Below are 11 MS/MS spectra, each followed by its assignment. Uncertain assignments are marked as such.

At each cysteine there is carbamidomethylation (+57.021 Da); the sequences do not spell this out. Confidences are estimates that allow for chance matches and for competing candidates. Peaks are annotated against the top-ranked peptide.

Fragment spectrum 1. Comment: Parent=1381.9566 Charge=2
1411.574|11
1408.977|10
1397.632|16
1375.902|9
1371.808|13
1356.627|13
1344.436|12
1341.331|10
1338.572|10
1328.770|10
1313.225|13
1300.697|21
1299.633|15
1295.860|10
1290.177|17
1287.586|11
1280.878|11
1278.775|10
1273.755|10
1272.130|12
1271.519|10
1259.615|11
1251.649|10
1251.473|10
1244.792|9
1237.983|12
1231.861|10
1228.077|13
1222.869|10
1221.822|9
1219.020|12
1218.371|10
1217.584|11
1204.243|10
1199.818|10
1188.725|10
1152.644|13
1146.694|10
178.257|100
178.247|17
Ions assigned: none made
ID: no reliable match
Neutral mass: 2761.899 Da

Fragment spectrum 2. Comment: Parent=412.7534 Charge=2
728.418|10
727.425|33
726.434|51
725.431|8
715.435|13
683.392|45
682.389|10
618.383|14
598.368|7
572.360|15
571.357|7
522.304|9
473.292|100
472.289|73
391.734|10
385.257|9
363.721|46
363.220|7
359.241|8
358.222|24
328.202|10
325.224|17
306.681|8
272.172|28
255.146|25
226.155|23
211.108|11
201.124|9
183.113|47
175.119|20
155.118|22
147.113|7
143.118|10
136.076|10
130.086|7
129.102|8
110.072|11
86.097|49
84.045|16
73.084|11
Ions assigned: {"86.10": "immonium L/I", "175.12": "y1", "226.16": "a3", "571.36": "y5"}
ID: GPVSPLVR
Conf.: outside chance, 35%
Other possibilities: none of these (favoured, 65%)
Neutral mass: 823.492 Da

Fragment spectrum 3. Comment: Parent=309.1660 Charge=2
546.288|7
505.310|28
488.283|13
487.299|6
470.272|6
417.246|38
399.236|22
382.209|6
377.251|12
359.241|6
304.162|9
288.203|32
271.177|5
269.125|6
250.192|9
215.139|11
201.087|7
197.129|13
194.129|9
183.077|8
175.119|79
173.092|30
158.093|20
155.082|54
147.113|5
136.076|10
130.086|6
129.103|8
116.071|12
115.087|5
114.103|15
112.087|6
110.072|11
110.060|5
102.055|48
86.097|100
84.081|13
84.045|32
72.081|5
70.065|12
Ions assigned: none made
ID: not identified
Neutral mass: 616.317 Da

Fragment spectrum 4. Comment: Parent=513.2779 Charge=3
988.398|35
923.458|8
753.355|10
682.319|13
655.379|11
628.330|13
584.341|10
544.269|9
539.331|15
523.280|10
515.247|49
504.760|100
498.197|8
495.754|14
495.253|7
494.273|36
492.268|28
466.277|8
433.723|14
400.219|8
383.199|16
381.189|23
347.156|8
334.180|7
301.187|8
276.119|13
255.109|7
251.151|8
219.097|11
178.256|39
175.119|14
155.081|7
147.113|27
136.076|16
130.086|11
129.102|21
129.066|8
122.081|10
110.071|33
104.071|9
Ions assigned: none made
ID: none found
Neutral mass: 1536.812 Da

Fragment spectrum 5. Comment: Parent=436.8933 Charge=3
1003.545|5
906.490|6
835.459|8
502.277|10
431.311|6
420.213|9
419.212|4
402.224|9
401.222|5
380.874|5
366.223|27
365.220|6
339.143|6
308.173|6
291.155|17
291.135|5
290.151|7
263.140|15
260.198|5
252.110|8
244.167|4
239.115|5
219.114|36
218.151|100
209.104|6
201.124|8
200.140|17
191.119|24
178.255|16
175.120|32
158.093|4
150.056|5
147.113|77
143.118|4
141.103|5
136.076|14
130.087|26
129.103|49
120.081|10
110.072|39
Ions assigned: none made
ID: none found
Neutral mass: 1307.658 Da

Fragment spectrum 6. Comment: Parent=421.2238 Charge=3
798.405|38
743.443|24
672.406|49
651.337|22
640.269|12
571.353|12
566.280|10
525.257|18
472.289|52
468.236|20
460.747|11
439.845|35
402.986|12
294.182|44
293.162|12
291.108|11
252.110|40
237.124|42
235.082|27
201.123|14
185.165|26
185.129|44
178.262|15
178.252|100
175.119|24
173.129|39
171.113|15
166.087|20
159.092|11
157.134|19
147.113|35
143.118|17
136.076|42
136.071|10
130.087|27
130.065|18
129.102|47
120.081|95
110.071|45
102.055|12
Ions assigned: {"102.06": "immonium E", "110.07": "immonium H", "120.08": "immonium F", "129.10": "y1-H2O", "130.09": "y1-NH3", "147.11": "y1", "185.17": "a2", "294.18": "y2", "468.24": "y7 2+", "525.26": "y8 2+", "566.28": "y9-NH3 2+", "651.34": "y5", "798.41": "y6"}
ID: LVNHFVEEFK
Conf.: secure, 98%
Bond coverage: 6 of 9
Protein match: Heat shock 70 kDa protein 1A (HSPA1A, P0DMV8)
Species: Homo sapiens
Neutral mass: 1260.650 Da
Order taken from the database: L1-V2, V6-E8

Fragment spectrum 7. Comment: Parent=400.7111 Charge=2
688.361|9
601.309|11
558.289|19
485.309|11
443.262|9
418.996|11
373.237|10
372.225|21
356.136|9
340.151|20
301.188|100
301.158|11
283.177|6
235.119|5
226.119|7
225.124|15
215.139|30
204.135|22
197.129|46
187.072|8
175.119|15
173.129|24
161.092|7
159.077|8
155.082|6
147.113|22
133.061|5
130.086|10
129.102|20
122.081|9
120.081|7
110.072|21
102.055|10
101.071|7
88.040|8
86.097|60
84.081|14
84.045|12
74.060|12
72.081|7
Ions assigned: {"84.05": "immonium E-H2O", "84.08": "immonium K-NH3", "86.10": "immonium L/I", "88.04": "immonium D", "102.06": "a1", "129.10": "y1-H2O", "130.09": "y1-NH3", "147.11": "y1", "155.08": "internal PG", "159.08": "internal DA-CO", "187.07": "internal DA", "204.14": "y2", "215.14": "a2", "225.12": "b2-H2O", "226.12": "internal APG", "283.18": "y3-H2O", "301.19": "y3", "340.15": "b3-H2O", "372.23": "y4", "443.26": "y5", "558.29": "y6"}
ID: ELDAAPGK
Conf.: secure, 98%
Bond coverage: 6 of 7
Protein match: Protein SDA1 homolog (SDAD1, Q9NVU7)
Species: Homo sapiens
Neutral mass: 799.408 Da
Order taken from the database: E1-L2

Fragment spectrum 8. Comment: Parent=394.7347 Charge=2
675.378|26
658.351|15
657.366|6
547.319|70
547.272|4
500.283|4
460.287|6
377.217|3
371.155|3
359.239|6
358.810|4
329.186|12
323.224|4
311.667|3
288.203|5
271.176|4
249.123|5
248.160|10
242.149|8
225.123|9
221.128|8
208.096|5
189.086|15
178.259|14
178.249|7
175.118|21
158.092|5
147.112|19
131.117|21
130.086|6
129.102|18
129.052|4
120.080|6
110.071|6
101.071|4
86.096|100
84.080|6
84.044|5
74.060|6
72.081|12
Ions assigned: {"74.06": "immonium T", "84.04": "immonium Q-NH3", "86.10": "immonium L/I", "101.07": "immonium Q", "158.09": "y1-NH3", "175.12": "y1", "189.09": "internal ST", "225.12": "b2-NH3", "242.15": "b2", "271.18": "y2-NH3", "288.20": "y2", "359.24": "y3", "460.29": "y4", "547.32": "y5", "657.37": "y6-H2O", "658.35": "y6-NH3", "675.38": "y6"}
ID: IQSTALR
Conf.: probable, 95%
Bond coverage: 6 of 6
Protein match: Acetyl-CoA carboxylase 1 (ACACA, Q13085)
Species: Homo sapiens
Neutral mass: 787.455 Da
Order taken from the database: none

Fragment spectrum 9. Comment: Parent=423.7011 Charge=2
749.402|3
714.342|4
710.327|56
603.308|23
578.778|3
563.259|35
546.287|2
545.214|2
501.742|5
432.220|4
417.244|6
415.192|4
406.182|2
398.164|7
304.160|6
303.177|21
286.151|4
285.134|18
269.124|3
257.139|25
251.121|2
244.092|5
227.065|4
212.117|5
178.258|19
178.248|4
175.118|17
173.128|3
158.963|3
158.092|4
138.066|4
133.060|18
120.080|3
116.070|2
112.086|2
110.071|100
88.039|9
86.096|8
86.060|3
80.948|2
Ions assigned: {"86.10": "immonium L/I", "88.04": "a1", "112.09": "immonium R-NH3", "158.09": "y1-NH3", "175.12": "y1", "227.07": "b2-NH3", "244.09": "b2", "286.15": "y2-H2O", "304.16": "y2", "417.24": "y3", "546.29": "y4", "603.31": "y5", "714.34": "y6-NH3"}
ID: DQGELER
Conf.: probable, 90%
Bond coverage: 5 of 6
Protein match: Myosin-9 (MYH9, P35579)
Species: Homo sapiens
Neutral mass: 845.388 Da
Order taken from the database: D1-Q2

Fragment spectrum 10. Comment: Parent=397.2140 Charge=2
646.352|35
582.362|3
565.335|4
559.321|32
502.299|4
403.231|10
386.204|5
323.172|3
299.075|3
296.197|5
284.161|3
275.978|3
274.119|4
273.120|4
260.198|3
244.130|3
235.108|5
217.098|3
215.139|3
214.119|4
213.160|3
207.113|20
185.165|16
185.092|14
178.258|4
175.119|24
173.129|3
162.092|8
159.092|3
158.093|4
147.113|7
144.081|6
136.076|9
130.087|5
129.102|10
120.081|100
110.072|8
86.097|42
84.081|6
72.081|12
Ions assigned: {"86.10": "immonium L/I", "120.08": "immonium F", "158.09": "y1-NH3", "175.12": "y1", "207.11": "a2", "217.10": "b2-H2O", "235.11": "b2", "559.32": "y5", "646.35": "y6"}
ID: FSAEALR
Conf.: outside chance, 20%
Other possibilities: FSLPSSR (outside chance, 10%); none of these (favoured, 70%)
The evidence is split between these peptides.
Neutral mass: 792.413 Da

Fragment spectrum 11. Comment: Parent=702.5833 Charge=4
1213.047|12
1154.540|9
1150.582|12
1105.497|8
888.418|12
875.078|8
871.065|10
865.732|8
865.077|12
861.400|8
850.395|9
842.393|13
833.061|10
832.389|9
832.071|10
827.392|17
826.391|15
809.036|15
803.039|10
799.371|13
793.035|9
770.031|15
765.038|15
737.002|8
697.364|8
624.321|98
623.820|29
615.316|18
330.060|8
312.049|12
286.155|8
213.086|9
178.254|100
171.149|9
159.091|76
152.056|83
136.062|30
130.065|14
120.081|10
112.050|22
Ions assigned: none made
ID: no peptide assigned
Neutral mass: 2806.304 Da

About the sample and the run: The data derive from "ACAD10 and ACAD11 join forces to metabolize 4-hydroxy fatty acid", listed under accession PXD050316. In terms of species, the sample is from Homo sapiens. Conditions of this sample: material: cell lysate affinity pull-down; extract: anti-HA pull-down. Proteins were proteolysed with trypsin. MS2 spectra: HCD, acquired on Orbitrap Fusion Lumos.